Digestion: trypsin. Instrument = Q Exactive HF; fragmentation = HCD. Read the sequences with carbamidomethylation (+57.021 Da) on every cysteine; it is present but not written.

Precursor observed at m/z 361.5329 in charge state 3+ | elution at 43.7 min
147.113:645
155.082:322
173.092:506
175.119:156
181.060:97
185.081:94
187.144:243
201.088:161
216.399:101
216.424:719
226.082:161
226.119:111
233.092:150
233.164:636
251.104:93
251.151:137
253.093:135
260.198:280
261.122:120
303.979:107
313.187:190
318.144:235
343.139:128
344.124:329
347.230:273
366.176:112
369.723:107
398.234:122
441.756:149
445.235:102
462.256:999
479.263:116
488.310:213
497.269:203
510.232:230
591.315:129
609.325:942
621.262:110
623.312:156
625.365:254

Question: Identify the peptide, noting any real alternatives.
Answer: AESGLHDILK
Assignment confidence: 99%

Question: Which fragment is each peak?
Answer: {"y1": 147.11, "a2": 173.09, "y2": 260.20, "y5": 625.37, "y3++": 187.14, "y4": 488.31, "y9-H2O++": 497.27, "y5++": 313.19, "b2": 201.09, "y8++": 441.76, "y7++": 398.23, "internal-LHDI": 479.26, "internal-LHD": 366.18, "y6++": 369.72}

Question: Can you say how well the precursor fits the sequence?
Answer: Theoretical m/z = 361.5329, thus error = +0.1 ppm.